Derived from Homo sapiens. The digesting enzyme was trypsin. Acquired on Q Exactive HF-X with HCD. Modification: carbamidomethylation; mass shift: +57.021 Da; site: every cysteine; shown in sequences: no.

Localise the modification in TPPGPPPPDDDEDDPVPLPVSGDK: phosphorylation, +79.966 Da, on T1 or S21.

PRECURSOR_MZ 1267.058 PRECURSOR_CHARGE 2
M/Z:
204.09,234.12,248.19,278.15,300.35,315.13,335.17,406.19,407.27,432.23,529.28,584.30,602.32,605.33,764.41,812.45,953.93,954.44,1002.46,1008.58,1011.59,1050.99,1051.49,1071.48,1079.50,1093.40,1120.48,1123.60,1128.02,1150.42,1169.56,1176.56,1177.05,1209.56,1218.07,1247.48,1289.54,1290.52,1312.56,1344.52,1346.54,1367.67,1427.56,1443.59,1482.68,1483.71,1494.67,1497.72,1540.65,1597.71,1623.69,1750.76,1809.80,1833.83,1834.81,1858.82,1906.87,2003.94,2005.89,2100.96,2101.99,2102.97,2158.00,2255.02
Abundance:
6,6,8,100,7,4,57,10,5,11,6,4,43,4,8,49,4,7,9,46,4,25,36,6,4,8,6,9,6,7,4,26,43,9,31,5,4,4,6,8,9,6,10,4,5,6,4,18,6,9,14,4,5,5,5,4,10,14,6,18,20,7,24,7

The modification lies on T1, hence T(+79.97)PPGPPPPDDDEDDPVPLPVSGDK. Evidence: y6 at 602.32, y8 at 812.45 and y10 at 1008.58. Fits T1. Does not fit S21.

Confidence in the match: 0.99
What each peak is: b3-H3PO4 = 278.15, b4-H3PO4 = 335.17, y4 = 406.19, internal PVPL = 407.27, b5-H3PO4 = 432.23, b6-H3PO4 = 529.28, y6-H2O = 584.30, y6 = 602.32, y8 = 812.45, y18++ = 953.93, y18++ M+1 = 954.44, y19++ = 1002.46, y10 = 1008.58, y20++ = 1050.99, y20++ M+1 = 1051.49, y21++ = 1079.50, y11 = 1123.60, y22++ = 1128.02, y23++ = 1176.56, p-H3PO4++ = 1218.07, b13-H3PO4 = 1312.56, y13 = 1367.67, b14-H3PO4 = 1427.56, y14 = 1482.68, y15 = 1597.71, b16-H3PO4 = 1623.69, y17 = 1809.80, b18-H3PO4 = 1833.83, y18 = 1906.87, y19 = 2003.94, y20 = 2100.96, y21 = 2158.00, y22 = 2255.02